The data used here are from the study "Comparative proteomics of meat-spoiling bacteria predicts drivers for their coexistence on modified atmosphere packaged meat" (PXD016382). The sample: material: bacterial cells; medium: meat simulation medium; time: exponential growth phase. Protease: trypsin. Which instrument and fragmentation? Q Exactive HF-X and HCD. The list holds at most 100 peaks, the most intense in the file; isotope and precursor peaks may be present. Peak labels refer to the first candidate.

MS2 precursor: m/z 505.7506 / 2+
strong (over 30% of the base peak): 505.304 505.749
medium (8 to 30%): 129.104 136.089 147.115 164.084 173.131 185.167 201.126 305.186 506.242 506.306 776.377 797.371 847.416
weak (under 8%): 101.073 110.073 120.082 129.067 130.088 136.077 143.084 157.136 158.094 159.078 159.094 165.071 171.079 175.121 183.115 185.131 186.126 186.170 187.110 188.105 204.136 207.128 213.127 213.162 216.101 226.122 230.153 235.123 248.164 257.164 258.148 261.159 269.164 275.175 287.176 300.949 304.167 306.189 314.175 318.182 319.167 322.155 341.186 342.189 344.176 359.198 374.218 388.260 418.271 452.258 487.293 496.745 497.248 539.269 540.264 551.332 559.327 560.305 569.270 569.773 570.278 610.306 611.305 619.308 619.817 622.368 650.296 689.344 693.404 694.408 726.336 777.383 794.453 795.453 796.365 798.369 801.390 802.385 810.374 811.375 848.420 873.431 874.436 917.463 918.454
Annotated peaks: y1 +R at 175.121, y4 +QAW at 560.305, y5 +E at 689.344, y6 +S at 776.377, y7 +A at 847.416, b1 +[Delta:H(2)C(2)]-H at 164.084, b2 +A at 235.123, b3 +S at 322.155, b6 +EQA at 650.296, y1-NH3 at 158.094, y2-NH3 at 344.176, a1 at 136.089, a2 at 207.128, p-H2O²⁺ at 496.745, p²⁺ at 505.749, Imm-Q at 101.073, Imm-H at 110.073, Imm-W at 159.094, p-H2O²⁺+i at 497.248, y6+i at 777.383, y7+i at 848.420
ID: [Delta:H(2)C(2)]-HASEQAWR
Reliability: medium
Measured neutral mass: 1009.487 Da